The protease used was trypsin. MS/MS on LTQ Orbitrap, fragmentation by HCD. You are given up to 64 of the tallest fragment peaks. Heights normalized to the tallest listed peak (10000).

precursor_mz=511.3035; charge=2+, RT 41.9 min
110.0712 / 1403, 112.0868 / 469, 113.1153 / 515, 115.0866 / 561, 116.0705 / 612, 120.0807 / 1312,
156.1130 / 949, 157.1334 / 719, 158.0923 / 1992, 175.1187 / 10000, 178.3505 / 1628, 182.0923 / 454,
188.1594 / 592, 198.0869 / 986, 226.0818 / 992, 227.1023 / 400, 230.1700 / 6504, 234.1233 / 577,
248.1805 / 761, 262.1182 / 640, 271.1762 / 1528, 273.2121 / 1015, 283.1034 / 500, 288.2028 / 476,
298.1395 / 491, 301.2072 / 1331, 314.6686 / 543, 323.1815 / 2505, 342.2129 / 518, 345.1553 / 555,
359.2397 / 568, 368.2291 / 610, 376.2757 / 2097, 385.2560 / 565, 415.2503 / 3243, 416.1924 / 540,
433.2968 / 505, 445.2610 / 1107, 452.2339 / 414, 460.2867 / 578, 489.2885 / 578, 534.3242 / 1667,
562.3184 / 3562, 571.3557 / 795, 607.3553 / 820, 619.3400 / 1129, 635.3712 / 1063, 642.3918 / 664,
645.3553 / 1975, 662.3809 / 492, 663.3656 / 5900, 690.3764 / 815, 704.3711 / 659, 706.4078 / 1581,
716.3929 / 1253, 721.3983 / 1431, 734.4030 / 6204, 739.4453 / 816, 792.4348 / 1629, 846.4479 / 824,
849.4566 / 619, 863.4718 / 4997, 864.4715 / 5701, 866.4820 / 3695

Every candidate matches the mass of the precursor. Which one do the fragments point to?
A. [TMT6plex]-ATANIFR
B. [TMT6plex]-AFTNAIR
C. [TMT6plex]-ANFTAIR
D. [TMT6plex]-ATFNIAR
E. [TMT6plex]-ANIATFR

C fits best. The counts of b and y ions that match are 3 for A, 7 for B, 11 for C, 5 for D and 5 for E.

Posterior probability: 99%
Annotated peaks:
  175.1187 y(1)
  230.1700 tag ion
  734.4030 b(5)
  663.3656 b(4)
  562.3184 b(3)
  415.2503 b(2)
  158.0923 y(1)-NH3
  645.3553 b(4)-H2O
  534.3242 a(3)
  706.4078 a(5)
  271.1762 y(2)-NH3
  721.3983 y(6)
  301.2072 b(1)
  120.0807 Imm-F
  716.3929 b(5)-H2O
  635.3712 a(4)
  273.2121 a(1)
  607.3553 y(5)
  704.3711 y(6)-NH3
  262.1182 internal-NF
  460.2867 y(4)
  234.1233 internal-NF-CO
  359.2397 y(3)
  342.2129 y(3)-NH3
  288.2028 y(2)
  112.0868 Imm-R-NH3